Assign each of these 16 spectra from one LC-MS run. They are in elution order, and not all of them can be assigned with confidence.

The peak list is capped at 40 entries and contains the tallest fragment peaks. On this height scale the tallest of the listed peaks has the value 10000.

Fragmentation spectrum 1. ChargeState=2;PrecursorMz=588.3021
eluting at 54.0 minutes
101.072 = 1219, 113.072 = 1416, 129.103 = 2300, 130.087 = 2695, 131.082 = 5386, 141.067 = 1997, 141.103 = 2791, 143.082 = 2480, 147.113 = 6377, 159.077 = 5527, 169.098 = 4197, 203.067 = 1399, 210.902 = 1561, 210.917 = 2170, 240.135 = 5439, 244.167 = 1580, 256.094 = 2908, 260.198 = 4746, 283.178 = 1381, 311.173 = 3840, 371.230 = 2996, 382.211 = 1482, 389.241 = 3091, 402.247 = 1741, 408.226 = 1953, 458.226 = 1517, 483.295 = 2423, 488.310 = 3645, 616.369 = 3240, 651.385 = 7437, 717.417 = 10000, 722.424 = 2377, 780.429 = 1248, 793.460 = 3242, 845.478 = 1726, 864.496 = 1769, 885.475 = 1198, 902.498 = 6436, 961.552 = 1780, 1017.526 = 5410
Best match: ASDGQTQVEIK
Conf.: 99%
Modified residues: none
Explained intensity: 59%
Cleavages seen: 9 of 10
Protein's organism: Drosophila melanogaster
Stretches of unproven order: A1-S2
Peaks accounted for: 717.42: y6 | 902.50: y8 | 147.11: y1 | 159.08: b2 | 1017.53: y9 | 131.08: a2 | 260.20: y2 | 488.31: y4 | 616.37: y5 | 389.24: y3 | 371.23: y3-H2O | 256.09: b3-H2O | 130.09: y1-NH3 | 129.10: y1-H2O | 141.07: b2-H2O | 845.48: y7 | 458.23: internal TQVE | 203.07: internal SD | 101.07: Imm-Q | 885.48: y8-NH3

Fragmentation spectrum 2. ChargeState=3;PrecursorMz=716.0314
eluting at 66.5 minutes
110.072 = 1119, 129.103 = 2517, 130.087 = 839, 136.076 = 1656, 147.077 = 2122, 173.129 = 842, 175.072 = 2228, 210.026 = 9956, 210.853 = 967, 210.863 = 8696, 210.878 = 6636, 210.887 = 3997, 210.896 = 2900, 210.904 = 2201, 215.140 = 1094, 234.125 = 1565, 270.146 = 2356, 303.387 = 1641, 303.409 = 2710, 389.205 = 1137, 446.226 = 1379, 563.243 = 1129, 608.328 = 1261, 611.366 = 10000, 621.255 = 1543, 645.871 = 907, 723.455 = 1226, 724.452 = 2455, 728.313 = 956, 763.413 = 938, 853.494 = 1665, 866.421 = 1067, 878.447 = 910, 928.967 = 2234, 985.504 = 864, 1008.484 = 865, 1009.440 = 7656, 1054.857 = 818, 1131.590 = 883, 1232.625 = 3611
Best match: SSITEEHKTYDEIPRPNK with an M+2 precursor
Conf.: 90%
Modified residues: none
Explained intensity: 37%
Cleavages seen: 8 of 17
Stretches of unproven order: E5-K8, Y10-D11, P14-K18
Peaks accounted for: 611.37: y5 | 1232.63: y10 | 129.10: y1-H2O | 724.45: y6 | 270.15: b3-H2O | 928.97: y15++ | 175.07: b2 | 147.08: a2 | 853.49: y7 | 136.08: Imm-Y | 389.21: b4 | 110.07: Imm-H | 878.45: y14++ | 1131.59: y9 | 985.50: y16++ | 130.09: y1-NH3

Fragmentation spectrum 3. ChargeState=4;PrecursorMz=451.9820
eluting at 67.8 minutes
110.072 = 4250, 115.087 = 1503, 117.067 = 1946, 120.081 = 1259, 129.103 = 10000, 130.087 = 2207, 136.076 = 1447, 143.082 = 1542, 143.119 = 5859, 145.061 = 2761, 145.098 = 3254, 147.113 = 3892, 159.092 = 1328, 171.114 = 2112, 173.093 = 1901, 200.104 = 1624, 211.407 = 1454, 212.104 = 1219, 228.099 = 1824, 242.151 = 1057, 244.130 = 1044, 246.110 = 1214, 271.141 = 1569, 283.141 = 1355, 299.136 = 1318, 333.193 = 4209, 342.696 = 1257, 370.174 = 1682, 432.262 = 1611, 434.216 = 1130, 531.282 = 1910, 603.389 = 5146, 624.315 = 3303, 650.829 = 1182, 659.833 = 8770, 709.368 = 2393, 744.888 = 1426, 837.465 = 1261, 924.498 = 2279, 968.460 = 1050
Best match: SGTAAVAGEHSGGYKVWK
Conf.: 99%
Modified residues: none
Explained intensity: 83%
Cleavages seen: 12 of 17
Protein's organism: Drosophila melanogaster
Stretches of unproven order: S1-G2, G8-E9, G12-K15
Peaks accounted for: 129.10: y1-H2O | 659.83: y12++ | 143.12: internal AV-CO | 110.07: Imm-H | 333.19: y2 | 147.11: y1 | 624.32: y11++ | 145.10: internal TA-CO | 145.06: b2 | 709.37: y13++ | 924.50: y8 | 130.09: y1-NH3 | 171.11: internal AV | 117.07: a2 | 531.28: y9++ | 173.09: internal TA | 228.10: b3-H2O | 370.17: b5-H2O | 432.26: y3 | 143.08: internal AA | 115.09: internal AA-CO | 136.08: Imm-Y | 744.89: y14++ | 159.09: Imm-W | 299.14: b4-H2O | 837.47: y7 | 246.11: b3 | 650.83: y12-H2O++ | 242.15: internal AAV | 244.13: internal TAA

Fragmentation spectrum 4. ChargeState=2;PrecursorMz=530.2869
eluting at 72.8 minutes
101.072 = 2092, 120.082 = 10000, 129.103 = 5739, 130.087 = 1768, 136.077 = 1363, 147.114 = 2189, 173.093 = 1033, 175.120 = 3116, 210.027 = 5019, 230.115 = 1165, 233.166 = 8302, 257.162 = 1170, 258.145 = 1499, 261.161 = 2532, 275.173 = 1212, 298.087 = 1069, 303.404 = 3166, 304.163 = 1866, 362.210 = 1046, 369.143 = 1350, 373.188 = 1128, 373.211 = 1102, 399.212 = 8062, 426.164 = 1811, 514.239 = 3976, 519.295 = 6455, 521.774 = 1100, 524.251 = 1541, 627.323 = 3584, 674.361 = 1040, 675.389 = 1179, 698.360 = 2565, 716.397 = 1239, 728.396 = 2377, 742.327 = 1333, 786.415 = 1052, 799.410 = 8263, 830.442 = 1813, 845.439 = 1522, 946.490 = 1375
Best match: FLTALN[Deamidated]HSR
Conf.: 99%
Modified residues: deamidation on N6
Explained intensity: 49%
Cleavages seen: 6 of 8
Protein's organism: Drosophila melanogaster
Stretches of unproven order: F1-L2, H7-S8
Peaks accounted for: 120.08: Imm-F | 233.17: a2 | 799.41: y7 | 399.21: y3 | 514.24: y4 | 627.32: y5 | 175.12: y1 | 698.36: y6 | 261.16: b2 | 521.77: p-NH3++ | 362.21: b3 | 173.09: internal TA

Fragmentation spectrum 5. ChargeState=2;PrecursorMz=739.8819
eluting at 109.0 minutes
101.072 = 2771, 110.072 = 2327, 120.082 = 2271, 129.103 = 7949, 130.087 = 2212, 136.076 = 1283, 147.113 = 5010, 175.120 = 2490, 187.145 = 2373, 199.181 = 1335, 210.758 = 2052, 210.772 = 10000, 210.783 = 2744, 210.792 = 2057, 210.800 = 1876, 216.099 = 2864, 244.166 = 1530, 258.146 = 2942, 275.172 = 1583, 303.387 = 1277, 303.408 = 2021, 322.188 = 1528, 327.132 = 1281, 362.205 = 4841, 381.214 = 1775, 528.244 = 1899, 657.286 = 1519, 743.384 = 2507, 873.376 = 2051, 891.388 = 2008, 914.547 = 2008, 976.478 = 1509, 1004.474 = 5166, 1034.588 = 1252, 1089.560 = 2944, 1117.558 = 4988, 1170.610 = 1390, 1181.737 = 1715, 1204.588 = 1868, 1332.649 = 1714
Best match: [Formyl]-ERVDEFSLLSQK
Conf.: 30%
Peaks accounted for: 129.10: y1-H2O | 1004.47: b8 | 147.11: y1 | 1117.56: b9 | 362.21: y3 | 1089.56: a9 | 258.15: y2-NH3 | 101.07: Imm-Q | 120.08: Imm-F | 130.09: y1-NH3 | 873.38: b7-H2O | 891.39: b7 | 528.24: b4 | 1204.59: b10 | 1332.65: b11 | 275.17: y2 | 657.29: b5 | 976.48: a8

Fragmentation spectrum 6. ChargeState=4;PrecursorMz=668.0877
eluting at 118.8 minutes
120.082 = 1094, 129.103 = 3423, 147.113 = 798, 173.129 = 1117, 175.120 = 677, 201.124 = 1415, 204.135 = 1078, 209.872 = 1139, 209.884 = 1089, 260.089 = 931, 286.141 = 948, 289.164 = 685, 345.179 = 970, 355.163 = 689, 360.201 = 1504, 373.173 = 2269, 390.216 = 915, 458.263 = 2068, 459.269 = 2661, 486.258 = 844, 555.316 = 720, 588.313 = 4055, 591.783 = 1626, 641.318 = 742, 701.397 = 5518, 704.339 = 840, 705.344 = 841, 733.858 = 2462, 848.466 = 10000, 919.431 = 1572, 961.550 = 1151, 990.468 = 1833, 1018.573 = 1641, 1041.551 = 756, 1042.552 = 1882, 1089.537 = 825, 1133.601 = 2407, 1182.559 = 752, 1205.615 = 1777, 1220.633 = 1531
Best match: EHVRPDVYGEVQGLVASQNEAWGK with an M+1 precursor
Conf.: 90%
Modified residues: none
Explained intensity: 27%
Cleavages seen: 11 of 23
Stretches of unproven order: E1-E10, S17-Q18, N19-A21
Peaks accounted for: 129.10: y1-H2O | 733.86: b13++ | 990.47: y9 | 591.78: b10++ | 919.43: y8 | 204.14: y2 | 286.14: internal GEV | 390.22: y3 | 705.34: b12++ | 704.34: y6 | 1089.54: y10 | 147.11: y1 | 1182.56: b10 | 641.32: b11++

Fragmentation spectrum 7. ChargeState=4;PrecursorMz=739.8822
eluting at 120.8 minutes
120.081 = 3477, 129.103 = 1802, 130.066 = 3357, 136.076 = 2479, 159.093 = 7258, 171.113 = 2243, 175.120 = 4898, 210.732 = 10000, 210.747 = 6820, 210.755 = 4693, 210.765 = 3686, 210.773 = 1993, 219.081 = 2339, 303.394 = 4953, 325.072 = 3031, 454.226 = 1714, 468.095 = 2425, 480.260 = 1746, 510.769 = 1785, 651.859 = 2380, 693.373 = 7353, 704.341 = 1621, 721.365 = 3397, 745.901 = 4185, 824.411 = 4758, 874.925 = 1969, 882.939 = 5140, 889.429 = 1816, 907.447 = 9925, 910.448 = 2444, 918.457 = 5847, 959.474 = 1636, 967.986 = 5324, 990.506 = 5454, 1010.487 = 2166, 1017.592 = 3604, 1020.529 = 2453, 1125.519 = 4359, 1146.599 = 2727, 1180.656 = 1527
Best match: QLHDINWIVANC[Carbamidomethyl]STPANYYHILRR with an M+2 precursor
Conf.: 90%
Modified residues: carbamidomethylation on C12
Explained intensity: 47%
Cleavages seen: 8 of 23
Protein's organism: Drosophila melanogaster
Stretches of unproven order: Q1-N6, N11-C12, S13-T14, P15-R23
Peaks accounted for: 907.45: b7 | 693.37: y11-H2O++ | 159.09: Imm-W | 918.46: y15++ | 967.99: y16++ | 882.94: y14++ | 175.12: y1 | 745.90: y12++ | 721.37: b6 | 136.08: Imm-Y | 1020.53: b8 | 651.86: y10++ | 171.11: internal VA | 889.43: b7-H2O | 510.77: b8++ | 454.23: b7++ | 959.47: y16-NH3++ | 704.34: b6-NH3

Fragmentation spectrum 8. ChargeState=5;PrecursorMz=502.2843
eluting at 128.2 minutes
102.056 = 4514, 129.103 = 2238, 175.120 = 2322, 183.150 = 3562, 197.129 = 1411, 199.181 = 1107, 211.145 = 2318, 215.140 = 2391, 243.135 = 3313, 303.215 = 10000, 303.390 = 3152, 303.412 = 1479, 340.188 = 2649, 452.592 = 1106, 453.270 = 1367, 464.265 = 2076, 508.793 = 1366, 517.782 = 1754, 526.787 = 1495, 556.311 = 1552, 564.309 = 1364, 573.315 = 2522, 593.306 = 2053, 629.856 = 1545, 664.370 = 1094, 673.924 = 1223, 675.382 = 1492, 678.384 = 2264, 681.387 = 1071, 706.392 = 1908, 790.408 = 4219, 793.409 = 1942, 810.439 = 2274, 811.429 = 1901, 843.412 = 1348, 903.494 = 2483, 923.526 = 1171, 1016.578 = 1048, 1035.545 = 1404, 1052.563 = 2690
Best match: QLKPVDELEVPLELIDEKDKR with an M+1 precursor
Conf.: 99%
Modified residues: none
Explained intensity: 77%
Cleavages seen: 12 of 20
Protein's organism: Drosophila melanogaster
Stretches of unproven order: Q1-E7, E17-D19
Peaks accounted for: 303.22: y2 | 102.06: Imm-E | 790.41: y6 | 183.15: internal PL-CO | 243.14: internal EL | 1052.56: b9 | 340.19: internal PLE | 573.32: y9++ | 903.49: y7 | 215.14: internal EL-CO | 175.12: y1 | 211.15: internal PL | 810.44: b7 | 678.38: y11++ | 793.41: b7-NH3 | 517.78: b9-H2O++ | 629.86: y10++ | 526.79: b9++ | 675.38: y5 | 197.13: internal PV | 1035.55: b9-NH3 | 453.27: internal PLEL | 508.79: y8++ | 564.31: y9-H2O++ | 923.53: b8 | 452.59: y11+++ | 664.37: b6-NH3 | 681.39: internal PLELID | 1016.58: y8

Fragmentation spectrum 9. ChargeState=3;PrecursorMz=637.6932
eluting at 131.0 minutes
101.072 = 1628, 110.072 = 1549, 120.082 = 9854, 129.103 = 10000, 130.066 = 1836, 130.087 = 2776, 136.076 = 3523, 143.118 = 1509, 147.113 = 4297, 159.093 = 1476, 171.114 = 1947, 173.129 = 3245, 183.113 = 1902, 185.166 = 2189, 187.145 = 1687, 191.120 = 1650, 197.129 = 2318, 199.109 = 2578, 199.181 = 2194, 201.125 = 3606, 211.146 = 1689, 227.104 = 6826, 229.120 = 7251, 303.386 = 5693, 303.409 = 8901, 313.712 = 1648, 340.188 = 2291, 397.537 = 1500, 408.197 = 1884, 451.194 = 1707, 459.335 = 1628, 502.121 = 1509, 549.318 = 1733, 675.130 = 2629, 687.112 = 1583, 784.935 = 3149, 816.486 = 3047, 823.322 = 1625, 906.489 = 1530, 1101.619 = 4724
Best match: IDLPELQGDIDEIAIKK with an M+1 precursor
Conf.: 90%
Modified residues: none
Explained intensity: 36%
Cleavages seen: 6 of 16
Protein's organism: Drosophila melanogaster
Stretches of unproven order: I1-D2, P4-Q7, G8-I10, D11-I13, A14-K16
Peaks accounted for: 129.10: y1-H2O | 229.12: b2 | 1101.62: y10 | 147.11: y1 | 201.13: a2 | 784.94: y14++ | 816.49: y7 | 130.09: y1-NH3 | 340.19: internal LPE | 101.07: Imm-Q | 459.34: y4

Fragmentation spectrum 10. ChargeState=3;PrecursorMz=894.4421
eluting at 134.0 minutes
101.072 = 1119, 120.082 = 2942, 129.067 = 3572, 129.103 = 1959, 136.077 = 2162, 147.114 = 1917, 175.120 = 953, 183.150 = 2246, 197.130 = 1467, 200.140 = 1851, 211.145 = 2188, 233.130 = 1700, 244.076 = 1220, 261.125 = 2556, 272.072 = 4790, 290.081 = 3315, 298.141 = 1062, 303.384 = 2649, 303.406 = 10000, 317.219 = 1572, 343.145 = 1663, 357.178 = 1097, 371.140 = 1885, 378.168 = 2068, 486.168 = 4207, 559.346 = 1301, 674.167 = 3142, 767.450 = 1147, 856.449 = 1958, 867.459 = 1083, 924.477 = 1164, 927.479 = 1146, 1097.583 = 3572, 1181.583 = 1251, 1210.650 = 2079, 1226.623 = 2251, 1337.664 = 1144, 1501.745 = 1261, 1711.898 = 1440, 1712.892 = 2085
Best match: EC[Carbamidomethyl]VDYVTTPLFQEGLC[Carbamidomethyl]AHLEGLK with an M+2 precursor
Conf.: 90%
Modified residues: carbamidomethylation on C2 and carbamidomethylation on C16
Explained intensity: 56%
Cleavages seen: 10 of 22
Stretches of unproven order: E1-C2, V3-T8, P9-L10, F11-Q12, G14-L15, A17-H18, L19-E20, G21-L22
Peaks accounted for: 272.07: b2-H2O | 486.17: b4-H2O | 1097.58: y10 | 290.08: b2 | 120.08: Imm-F | 1226.62: y11 | 183.15: internal PL-CO | 211.15: internal PL | 136.08: Imm-Y | 1712.89: y15 iso1 | 378.17: internal VDY | 129.10: y1-H2O | 856.45: y15++ | 147.11: y1 | 371.14: b3-H2O | 317.22: y3 | 1711.90: y15 | 559.35: y5 | 1501.75: y13 | 767.45: y7 | 927.48: y8 | 1337.66: y12-NH3 | 101.07: Imm-Q

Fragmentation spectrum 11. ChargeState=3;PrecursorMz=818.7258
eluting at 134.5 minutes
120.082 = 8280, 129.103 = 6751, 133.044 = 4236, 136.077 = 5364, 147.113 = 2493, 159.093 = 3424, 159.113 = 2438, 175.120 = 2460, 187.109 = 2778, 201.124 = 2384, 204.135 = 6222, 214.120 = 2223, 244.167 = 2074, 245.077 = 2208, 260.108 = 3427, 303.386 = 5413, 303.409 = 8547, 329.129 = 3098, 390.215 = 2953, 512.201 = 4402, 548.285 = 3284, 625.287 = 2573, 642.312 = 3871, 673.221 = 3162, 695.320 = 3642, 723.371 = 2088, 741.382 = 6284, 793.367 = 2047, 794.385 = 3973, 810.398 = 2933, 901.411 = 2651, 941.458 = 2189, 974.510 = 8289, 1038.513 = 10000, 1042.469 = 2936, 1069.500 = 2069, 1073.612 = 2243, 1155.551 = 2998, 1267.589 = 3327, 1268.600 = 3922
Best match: QGVDEIVC[Carbamidomethyl]VSVNDPFVM[Oxidation]SAWGK with an M+1 precursor
Conf.: 99%
Modified residues: carbamidomethylation on C8 and oxidation on M17
Explained intensity: 69%
Cleavages seen: 12 of 21
Protein's organism: Drosophila melanogaster
Stretches of unproven order: Q1-I6, V9-V11, N12-D13, S18-A19
Peaks accounted for: 1038.51: y9 | 974.51: y9-CH4SO | 120.08: Imm-F | 129.10: y1-H2O | 741.38: b7 | 204.14: y2 | 512.20: b5-NH3 | 133.04: Imm-C(cam) | 794.39: y7 | 1268.60: y11 iso1 | 642.31: b6 | 695.32: y6 | 260.11: internal VC[Carbamidomethyl] | 159.09: Imm-W | 1267.59: y11 | 548.29: y5 | 390.22: y3 | 187.11: y2-NH3 | 901.41: b8 | 625.29: b6-NH3 | 147.11: y1 | 214.12: internal VN | 245.08: internal DE | 941.46: y8 | 723.37: b7-H2O | 1069.50: b10-H2O

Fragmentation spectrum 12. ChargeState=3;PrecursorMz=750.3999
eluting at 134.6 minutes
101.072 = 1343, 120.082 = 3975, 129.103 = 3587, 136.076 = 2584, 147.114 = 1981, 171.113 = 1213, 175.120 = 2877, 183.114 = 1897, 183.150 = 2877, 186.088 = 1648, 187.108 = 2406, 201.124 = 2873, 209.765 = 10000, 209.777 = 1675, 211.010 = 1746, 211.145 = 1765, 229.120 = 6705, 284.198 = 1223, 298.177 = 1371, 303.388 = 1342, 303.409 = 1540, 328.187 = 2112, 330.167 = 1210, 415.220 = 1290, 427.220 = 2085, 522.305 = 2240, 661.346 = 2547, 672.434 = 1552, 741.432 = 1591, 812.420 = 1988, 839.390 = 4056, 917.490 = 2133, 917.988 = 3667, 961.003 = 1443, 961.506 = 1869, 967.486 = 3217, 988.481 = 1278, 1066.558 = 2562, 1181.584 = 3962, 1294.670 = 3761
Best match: LDVSPISEIIDVKSDDTFVR with an M+1 precursor
Conf.: 99%
Modified residues: none
Explained intensity: 62%
Cleavages seen: 11 of 19
Protein's organism: Drosophila melanogaster
Stretches of unproven order: L1-D2, P5-I6, S7-I9, S14-D16, T17-V19
Peaks accounted for: 229.12: b2 | 839.39: y7 | 120.08: Imm-F | 1181.58: y10 | 1294.67: y11 | 917.99: y16++ iso1 | 967.49: y8 | 175.12: y1 | 183.15: internal PI-CO | 201.12: a2 | 1066.56: y9 | 187.11: internal VS | 522.31: y4 | 917.49: y16++ | 328.19: b3 | 427.22: internal PISE | 812.42: y14++ | 961.51: y17++ iso1 | 211.15: internal PI | 961.00: y17++ | 298.18: internal SPI | 415.22: b4 | 330.17: internal ISE

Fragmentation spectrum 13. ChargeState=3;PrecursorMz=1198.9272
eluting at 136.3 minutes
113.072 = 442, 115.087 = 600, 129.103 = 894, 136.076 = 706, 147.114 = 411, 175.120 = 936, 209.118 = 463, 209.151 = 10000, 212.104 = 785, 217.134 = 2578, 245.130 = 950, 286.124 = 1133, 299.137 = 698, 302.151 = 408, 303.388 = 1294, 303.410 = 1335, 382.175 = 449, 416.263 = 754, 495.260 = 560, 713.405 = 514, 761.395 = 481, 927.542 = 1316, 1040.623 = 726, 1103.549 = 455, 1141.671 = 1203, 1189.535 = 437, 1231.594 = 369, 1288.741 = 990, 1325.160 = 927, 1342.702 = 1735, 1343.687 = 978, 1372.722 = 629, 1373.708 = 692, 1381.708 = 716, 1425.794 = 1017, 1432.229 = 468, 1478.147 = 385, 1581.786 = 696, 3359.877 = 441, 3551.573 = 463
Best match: GMPFPN[Deamidated]STLTQNTQEIDYMHFTLGNQIVLQR
Conf.: 60%
Close rivals: GMPFPNSTLTQNTQEIDYMHFTLGNQIVLQR with an M+1 precursor (prob. 30%)
Protein's organism: Drosophila melanogaster
Peaks accounted for, assuming the first: 927.54: y8 | 1141.67: y10 | 286.12: b3 | 1425.79: y12 | 1288.74: y11 | 175.12: y1 | 1325.16: y22++ | 416.26: y3 | 1040.62: y9 | 1381.71: y23++ | 136.08: Imm-Y | 1581.79: y27++ | 713.41: y12++ | 1432.23: y24++

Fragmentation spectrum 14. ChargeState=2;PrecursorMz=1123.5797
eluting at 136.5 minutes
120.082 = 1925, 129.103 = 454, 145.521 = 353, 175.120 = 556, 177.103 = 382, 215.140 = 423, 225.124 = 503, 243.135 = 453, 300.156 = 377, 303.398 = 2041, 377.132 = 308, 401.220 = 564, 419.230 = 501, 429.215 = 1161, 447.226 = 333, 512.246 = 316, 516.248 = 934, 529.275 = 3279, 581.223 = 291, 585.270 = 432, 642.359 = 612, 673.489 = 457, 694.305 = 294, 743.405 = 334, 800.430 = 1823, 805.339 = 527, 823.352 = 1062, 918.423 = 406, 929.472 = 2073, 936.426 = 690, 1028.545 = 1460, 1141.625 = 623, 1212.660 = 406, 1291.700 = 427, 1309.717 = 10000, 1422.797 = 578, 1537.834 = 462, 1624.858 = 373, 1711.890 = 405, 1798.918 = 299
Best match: ELGFSSSDIPALVEGTLPQER with an M+1 precursor
Conf.: 99%
Modified residues: none
Explained intensity: 86%
Cleavages seen: 17 of 20
Stretches of unproven order: E1-L2, P18-E20
Peaks accounted for: 1309.72: y12 | 529.28: y4 | 929.47: y8 | 120.08: Imm-F | 800.43: y7 | 1028.55: y9 | 429.22: b4-H2O | 823.35: b8 | 516.25: b5-H2O | 936.43: b9 | 1141.63: y10 | 642.36: y5 | 1422.80: y13 | 175.12: y1 | 805.34: b8-H2O | 225.12: b2-H2O | 419.23: a4 | 1537.83: y14 | 243.14: b2 | 1291.70: y12-H2O | 215.14: a2 | 1212.66: y11 | 918.42: b9-H2O | 1711.89: y16 | 300.16: b3 | 1624.86: y15 | 743.41: y6 | 447.23: b4 | 512.25: y4-NH3 | 377.13: internal SSSD | 1798.92: y17

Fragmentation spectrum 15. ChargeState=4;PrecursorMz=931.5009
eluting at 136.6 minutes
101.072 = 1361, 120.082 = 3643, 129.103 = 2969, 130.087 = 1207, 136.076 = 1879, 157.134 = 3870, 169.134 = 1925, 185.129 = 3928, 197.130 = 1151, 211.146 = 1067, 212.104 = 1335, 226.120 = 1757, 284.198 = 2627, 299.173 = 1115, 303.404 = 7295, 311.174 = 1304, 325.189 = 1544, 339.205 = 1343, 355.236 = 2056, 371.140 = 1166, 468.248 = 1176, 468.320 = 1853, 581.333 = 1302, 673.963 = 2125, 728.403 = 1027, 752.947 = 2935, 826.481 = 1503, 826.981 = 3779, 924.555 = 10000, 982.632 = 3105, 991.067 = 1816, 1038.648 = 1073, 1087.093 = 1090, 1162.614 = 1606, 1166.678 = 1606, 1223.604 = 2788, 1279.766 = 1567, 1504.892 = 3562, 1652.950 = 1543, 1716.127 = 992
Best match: ALNSFEGYKVNPVQGAMYVFPQIEIPPKAIEAAK with an M+3 precursor
Conf.: 90%
Modified residues: none
Explained intensity: 69%
Cleavages seen: 9 of 33
Protein's organism: Drosophila melanogaster
Stretches of unproven order: A1-L2, S4-N11, P12-Q14, G15-V19, P21-Q22, E24-I25, P26-K34
Peaks accounted for: 924.56: y9 | 185.13: b2 | 157.13: a2 | 826.98: y15++ iso1 | 120.08: Imm-F | 1504.89: y14 | 129.10: y1-H2O | 752.95: y14++ | 1223.60: b11 | 169.13: internal PV-CO | 136.08: Imm-Y | 226.12: internal PQ | 1166.68: y11 | 1279.77: y12 | 325.19: internal PVQ | 826.48: y15++ | 101.07: Imm-Q | 339.21: internal PQI | 212.10: internal NP | 311.17: internal VNP | 581.33: internal PQIEI | 130.09: y1-NH3 | 468.25: internal PQIE | 197.13: internal PV | 299.17: b3 | 1087.09: y20++ | 211.15: internal IP

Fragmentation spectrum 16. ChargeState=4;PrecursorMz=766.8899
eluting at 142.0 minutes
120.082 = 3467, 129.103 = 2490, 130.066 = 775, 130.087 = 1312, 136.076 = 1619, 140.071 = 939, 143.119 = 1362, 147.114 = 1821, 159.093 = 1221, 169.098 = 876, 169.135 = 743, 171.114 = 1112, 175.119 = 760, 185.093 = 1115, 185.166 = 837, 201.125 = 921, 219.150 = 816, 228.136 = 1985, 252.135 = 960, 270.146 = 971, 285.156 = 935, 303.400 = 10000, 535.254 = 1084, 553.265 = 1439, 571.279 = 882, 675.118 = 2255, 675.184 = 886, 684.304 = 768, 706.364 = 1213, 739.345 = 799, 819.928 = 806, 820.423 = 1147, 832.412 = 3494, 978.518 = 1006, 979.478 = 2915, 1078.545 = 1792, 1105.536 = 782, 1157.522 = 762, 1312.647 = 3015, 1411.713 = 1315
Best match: ETPATAWVDGLN[Deamidated]GLGAVVGNYC[Carbamidomethyl]MDLAIKK
Conf.: 35%
Close rivals: ETPATAWVDGLNGLGAVVGNYC[Carbamidomethyl]MDLAIKK with an M+1 precursor (prob. 20%)
Peaks accounted for, assuming the first: 1312.65: y11 | 129.10: y1-H2O | 228.14: internal GLG | 147.11: y1 | 136.08: Imm-Y | 553.27: b6-H2O | 1411.71: y12 | 130.09: y1-NH3 | 159.09: Imm-W | 706.36: y12++ | 820.42: y15++ iso1 | 978.52: y8 | 270.15: internal TPA | 252.14: internal TPA-H2O | 571.28: b6 | 819.93: y15++ | 739.35: b7-H2O

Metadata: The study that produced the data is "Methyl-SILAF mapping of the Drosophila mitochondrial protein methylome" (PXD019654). Sample source (organism): Drosophila melanogaster. Larvae grown on holidic food with light or isotope-labelled serine; total larval proteins reduced, alkylated, trypsin-digested, desalted on C18; LC-MS/MS on Q Exactive HF. The proteins had been digested by trypsin. The fragmentation method was HCD.